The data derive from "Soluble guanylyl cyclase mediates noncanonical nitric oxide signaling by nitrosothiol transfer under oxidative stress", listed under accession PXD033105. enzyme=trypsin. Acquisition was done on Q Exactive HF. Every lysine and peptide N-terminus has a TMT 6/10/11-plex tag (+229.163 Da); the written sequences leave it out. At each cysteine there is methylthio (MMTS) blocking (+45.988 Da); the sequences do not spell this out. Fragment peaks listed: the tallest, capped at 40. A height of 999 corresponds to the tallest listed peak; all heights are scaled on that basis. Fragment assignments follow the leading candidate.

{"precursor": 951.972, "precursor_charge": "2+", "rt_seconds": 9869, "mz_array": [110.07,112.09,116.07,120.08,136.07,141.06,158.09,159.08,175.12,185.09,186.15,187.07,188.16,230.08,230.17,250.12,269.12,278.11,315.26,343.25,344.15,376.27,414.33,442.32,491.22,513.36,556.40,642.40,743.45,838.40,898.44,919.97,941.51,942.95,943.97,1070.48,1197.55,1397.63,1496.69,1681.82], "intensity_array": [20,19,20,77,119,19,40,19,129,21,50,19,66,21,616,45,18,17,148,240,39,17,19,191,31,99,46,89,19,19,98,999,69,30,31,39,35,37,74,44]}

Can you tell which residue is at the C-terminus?
Arginine (R)

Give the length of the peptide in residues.
It has 14 residues.

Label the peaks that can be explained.
112.09 [Imm-R-NH3] | 120.08 [Imm-F] | 136.07 [Imm-Y] | 158.09 [y1-NH3] | 175.12 [y1] | 230.17 [cleaved tag] | 315.26 [a1] | 343.25 [b1] | 344.15 [y3-NH3] | 414.33 [a2] | 442.32 [b2] | 491.22 [y4-NH3] | 513.36 [b3] | 642.40 [b4] | 743.45 [b5] | 898.44 [y7] | 919.97 [prec-CH4SO 2+] | 941.51 [b7-CH4SO] | 1197.55 [y10-CH4SO] | 1397.63 [y12-CH4SO] | 1496.69 [y13-CH4SO]

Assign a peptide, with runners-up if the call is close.
1. IVAETM(+15.99)DNYLFGER (confidence 99%)

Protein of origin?
MKI67 FHA domain-interacting nucleolar phosphoprotein (Nifk, Q91VE6, Mus musculus), residues 103 to 116; number of other genes with the same peptide: 1.

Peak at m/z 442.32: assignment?
The m/z 442.32 peak is b2, meaning the first 2 residues (IV), charge 1+.

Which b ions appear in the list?
b1, b2, b3, b4 and b5.

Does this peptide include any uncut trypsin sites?
There are none.